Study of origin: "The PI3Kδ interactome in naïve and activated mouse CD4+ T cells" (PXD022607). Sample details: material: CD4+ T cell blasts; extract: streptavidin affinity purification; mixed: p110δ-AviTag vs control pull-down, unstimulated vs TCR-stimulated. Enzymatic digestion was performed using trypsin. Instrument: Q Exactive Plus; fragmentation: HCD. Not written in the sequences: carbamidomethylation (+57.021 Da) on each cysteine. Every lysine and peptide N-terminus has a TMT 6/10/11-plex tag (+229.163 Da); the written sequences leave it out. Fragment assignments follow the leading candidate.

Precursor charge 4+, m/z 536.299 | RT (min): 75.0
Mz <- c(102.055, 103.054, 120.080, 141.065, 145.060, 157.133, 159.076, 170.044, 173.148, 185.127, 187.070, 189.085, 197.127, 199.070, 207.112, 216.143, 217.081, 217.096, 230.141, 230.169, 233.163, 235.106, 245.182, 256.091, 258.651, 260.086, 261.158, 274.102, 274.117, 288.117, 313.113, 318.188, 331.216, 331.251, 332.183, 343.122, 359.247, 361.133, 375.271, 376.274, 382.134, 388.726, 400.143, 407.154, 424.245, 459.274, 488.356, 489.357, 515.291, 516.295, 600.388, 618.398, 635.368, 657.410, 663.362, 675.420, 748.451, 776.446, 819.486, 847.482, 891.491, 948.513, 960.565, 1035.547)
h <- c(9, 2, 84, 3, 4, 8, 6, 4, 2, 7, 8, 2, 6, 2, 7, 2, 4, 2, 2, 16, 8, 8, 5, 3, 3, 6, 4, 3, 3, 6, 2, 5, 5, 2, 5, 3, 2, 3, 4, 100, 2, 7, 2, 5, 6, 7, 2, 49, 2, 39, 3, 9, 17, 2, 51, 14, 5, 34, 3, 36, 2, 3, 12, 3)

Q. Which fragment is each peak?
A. 376.274 = y1 | 120.080 = imm F | 663.362 = b4 | 489.357 = y2 | 516.295 = b3 | 847.482 = b6 | 776.446 = b5 | 635.368 = a4 | 230.169 = cleaved tag | 675.420 = y4 | 960.565 = b7 | 102.055 = imm E | 618.398 = y3 | 157.133 = int. LA-CO | 235.106 = int. FS | 233.163 = int. FL-CO | 187.070 = int. GE | 459.274 = b2 | 185.127 = int. LA | 207.112 = int. FS-CO | 260.086 = int. SGD | 159.076 = int. TG | 288.117 = int. TGE | 331.216 = b1 | 748.451 = a5 | 245.182 = y2^2 | 407.154 = int. FSGD | 217.081 = int. DT | 145.060 = int. SG | 261.158 = int. FL | 256.091 = int. GDT-H2O | 948.513 = y7 | 600.388 = y3-H2O | 274.102 = int. GDT | 1035.547 = y8 | 361.133 = int. SGDT | 141.065 = int. TG-H2O | 819.486 = a6 | 217.096 = int. FS-H2O | 189.085 = int. DT-CO | 359.247 = y1-NH3 | 199.070 = int. DT-H2O | 657.410 = y4-H2O | 891.491 = y6

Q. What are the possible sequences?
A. TQGFLALFSGDTGEIK - high, 99%